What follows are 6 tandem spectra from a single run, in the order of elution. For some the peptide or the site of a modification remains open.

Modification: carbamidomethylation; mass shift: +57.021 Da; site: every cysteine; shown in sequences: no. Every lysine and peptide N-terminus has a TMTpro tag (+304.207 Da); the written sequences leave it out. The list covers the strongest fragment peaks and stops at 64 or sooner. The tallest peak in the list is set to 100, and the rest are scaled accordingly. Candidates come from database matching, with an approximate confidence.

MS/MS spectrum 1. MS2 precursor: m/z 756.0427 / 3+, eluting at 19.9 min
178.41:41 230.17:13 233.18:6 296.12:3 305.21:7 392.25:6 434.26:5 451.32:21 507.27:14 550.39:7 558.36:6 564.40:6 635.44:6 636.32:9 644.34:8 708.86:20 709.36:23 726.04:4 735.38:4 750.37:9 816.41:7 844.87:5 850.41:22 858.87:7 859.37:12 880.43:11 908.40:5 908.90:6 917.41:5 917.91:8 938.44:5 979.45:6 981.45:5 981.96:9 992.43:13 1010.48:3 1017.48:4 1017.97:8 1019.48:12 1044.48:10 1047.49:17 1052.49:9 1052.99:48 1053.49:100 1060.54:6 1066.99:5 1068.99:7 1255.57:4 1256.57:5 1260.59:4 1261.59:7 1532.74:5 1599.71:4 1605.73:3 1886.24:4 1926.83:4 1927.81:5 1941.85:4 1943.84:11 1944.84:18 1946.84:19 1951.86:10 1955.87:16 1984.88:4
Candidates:
  SDEVDEQVACQEVK plus a sodium ion in place of a proton (+21.982 Da), site not determined | fairly confident, 90%
Taxon: Homo sapiens; Measured neutral mass: 2265.106 Da
Annotation:
* 305.21 = intact tag
* 392.25 = b1+
* 451.32 = y1+
* 507.27 = b2+
* 550.39 = y2+
* 636.32 = b3+
* 644.34 = y8++
* 708.86 = y9++
* 709.36 = y9++ iso1
* 735.38 = b4+
* 750.37 = precursor-NH3+++
* 850.41 = b5+
* 880.43 = y12++
* 979.45 = b6+
* 1060.54 = y6+
* 1260.59 = b9-NH3+

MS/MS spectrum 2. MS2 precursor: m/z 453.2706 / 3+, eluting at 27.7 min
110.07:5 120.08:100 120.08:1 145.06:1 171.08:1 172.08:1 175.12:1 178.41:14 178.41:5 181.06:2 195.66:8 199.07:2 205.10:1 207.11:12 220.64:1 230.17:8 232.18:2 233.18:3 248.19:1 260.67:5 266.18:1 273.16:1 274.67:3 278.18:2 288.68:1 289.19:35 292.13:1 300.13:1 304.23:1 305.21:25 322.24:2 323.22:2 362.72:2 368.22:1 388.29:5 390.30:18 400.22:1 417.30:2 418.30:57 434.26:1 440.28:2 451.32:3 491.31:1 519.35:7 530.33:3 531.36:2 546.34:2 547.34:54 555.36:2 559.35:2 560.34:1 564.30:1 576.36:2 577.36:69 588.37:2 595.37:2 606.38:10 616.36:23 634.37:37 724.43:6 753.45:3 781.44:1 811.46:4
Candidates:
  IESFGS[Dehydrated]K | fairly confident, 90%
Mods: dehydration on S6; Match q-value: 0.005; Taxon: Homo sapiens; Measured neutral mass: 1356.790 Da
Annotation:
* 120.08 = imm. F
* 205.10 = internal FG
* 260.67 = y2++
* 289.19 = y3++
* 292.13 = internal SFG
* 305.21 = intact tag
* 362.72 = y4++
* 390.30 = a1+
* 418.30 = b1+
* 451.32 = y1+
* 519.35 = a2+
* 547.34 = b2+
* 559.35 = y3-H2O+
* 560.34 = y3-NH3+
* 577.36 = y3+
* 606.38 = a3+
* 616.36 = b3-H2O+
* 634.37 = b3+
* 724.43 = y4+
* 753.45 = a4+
* 781.44 = b4+
* 811.46 = y5+

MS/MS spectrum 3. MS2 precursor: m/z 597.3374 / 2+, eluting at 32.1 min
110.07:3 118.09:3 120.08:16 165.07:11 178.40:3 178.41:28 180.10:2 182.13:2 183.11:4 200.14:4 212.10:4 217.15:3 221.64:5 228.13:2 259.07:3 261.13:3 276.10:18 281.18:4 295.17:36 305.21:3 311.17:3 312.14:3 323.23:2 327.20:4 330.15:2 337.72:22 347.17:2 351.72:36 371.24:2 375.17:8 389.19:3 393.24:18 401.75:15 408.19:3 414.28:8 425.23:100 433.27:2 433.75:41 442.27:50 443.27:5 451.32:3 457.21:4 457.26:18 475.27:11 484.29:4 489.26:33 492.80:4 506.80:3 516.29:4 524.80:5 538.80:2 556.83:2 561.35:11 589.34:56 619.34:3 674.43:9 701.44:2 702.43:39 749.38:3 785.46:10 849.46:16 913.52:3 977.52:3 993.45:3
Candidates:
  HFIM[Oxidation]QVV | confident, 99%
Mods: oxidation on M4; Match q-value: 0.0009; Taxon: Homo sapiens; Measured neutral mass: 1192.660 Da
Annotation:
* 110.07 = imm. H
* 118.09 = y1+
* 120.08 = imm. F
* 200.14 = internal QV-CO
* 217.15 = y2+
* 228.13 = internal QV
* 261.13 = internal IM[Oxidation]
* 276.10 = internal M[Oxidation]Q
* 305.21 = intact tag
* 327.20 = y3-H2O+
* 375.17 = internal M[Oxidation]QV
* 389.19 = internal IM[Oxidation]Q
* 408.19 = internal FIM[Oxidation]
* 414.28 = a1+
* 425.23 = b4++
* 442.27 = b1+
* 489.26 = b5++
* 538.80 = b6++
* 561.35 = a2+
* 589.34 = b2+
* 674.43 = a3+
* 702.43 = b3+
* 785.46 = b4-CH4SO+
* 849.46 = b4+
* 913.52 = b5-CH4SO+
* 977.52 = b5+

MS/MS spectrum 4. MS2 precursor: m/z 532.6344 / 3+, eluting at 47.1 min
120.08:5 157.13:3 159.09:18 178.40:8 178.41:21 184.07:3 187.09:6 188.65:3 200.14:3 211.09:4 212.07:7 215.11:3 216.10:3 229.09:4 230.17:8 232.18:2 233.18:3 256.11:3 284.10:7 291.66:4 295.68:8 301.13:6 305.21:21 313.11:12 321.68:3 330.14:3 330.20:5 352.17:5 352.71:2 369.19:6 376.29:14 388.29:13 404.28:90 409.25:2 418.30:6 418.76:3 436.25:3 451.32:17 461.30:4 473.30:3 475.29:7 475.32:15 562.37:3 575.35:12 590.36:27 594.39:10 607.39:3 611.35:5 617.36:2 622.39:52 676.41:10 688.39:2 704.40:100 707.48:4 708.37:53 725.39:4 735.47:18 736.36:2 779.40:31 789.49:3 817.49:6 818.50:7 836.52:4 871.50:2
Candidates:
  VWNLAN[Ammonia-loss]CK | tentative, 40%
Measured neutral mass: 1594.881 Da
Annotation:
* 159.09 = imm. W
* 301.13 = internal WN
* 305.21 = intact tag
* 376.29 = a1+
* 404.28 = b1+
* 451.32 = y1+
* 562.37 = a2+
* 590.36 = b2+
* 611.35 = y2+
* 676.41 = a3+
* 704.40 = b3+
* 708.37 = y3+
* 779.40 = y4+
* 789.49 = a4+
* 817.49 = b4+
* 871.50 = b5-NH3+

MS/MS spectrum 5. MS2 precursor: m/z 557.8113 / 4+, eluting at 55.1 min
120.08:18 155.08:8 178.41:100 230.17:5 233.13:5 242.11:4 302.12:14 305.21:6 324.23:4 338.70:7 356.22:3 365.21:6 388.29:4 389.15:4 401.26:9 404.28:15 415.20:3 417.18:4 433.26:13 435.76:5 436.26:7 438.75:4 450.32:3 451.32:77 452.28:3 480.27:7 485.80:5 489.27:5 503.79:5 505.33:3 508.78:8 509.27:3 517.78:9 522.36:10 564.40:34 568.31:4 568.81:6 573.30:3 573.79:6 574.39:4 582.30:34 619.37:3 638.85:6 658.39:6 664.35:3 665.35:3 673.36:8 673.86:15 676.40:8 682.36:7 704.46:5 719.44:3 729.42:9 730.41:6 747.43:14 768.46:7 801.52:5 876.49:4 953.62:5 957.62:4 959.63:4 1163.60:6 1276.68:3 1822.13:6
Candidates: unknown
Measured neutral mass: 2227.216 Da

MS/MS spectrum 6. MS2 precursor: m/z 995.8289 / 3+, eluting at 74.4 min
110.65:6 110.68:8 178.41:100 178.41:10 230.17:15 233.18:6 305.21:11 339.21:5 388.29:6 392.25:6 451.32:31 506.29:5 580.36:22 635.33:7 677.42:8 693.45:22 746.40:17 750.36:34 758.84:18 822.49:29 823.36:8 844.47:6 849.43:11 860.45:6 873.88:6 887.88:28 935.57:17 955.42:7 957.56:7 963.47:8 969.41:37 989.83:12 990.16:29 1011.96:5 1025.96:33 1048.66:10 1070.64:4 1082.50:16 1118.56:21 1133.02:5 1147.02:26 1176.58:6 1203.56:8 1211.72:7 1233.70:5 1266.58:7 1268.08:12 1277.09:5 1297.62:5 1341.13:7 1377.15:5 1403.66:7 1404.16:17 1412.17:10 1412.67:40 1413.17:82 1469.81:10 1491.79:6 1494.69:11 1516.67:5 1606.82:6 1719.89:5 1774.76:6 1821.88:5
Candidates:
  SNEDVNSSELDEEYLIELEK + a sodium ion in place of a proton (+21.982 Da) (site open) | fairly confident, 90%
Taxon: Homo sapiens; Measured neutral mass: 2984.465 Da
Annotation:
* 305.21 = intact tag
* 392.25 = b1+
* 451.32 = y1+
* 506.29 = b2+
* 580.36 = y2+
* 635.33 = b3+
* 693.45 = y3+
* 746.40 = y9++
* 750.36 = b4+
* 822.49 = y4+
* 849.43 = b5+
* 860.45 = y11++
* 935.57 = y5+
* 963.47 = b6+
* 989.83 = precursor-H2O+++
* 990.16 = precursor-NH3+++
* 1048.66 = y6+
* 1118.56 = y16++
* 1211.72 = y7+
* 1266.58 = b9+
* 1297.62 = y19++
* 1491.79 = y9+
* 1494.69 = b11+
* 1606.82 = y10+
* 1719.89 = y11+
* 1774.76 = b13+

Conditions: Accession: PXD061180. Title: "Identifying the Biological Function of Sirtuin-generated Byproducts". The sample derives from Homo sapiens. Conditions of this sample: strain: HCT116; material: cell lysate; extract: soluble fraction after 48-58 °C heat gradient; multiplexed treatments: water control, O-acetyl-ADP-ribose, ADP-ribose, nicotinamide, NAD, AMP (1 mM each). The proteins had been digested by trypsin. The fragmentation method was HCD, and the measurements were made on Orbitrap Fusion Lumos.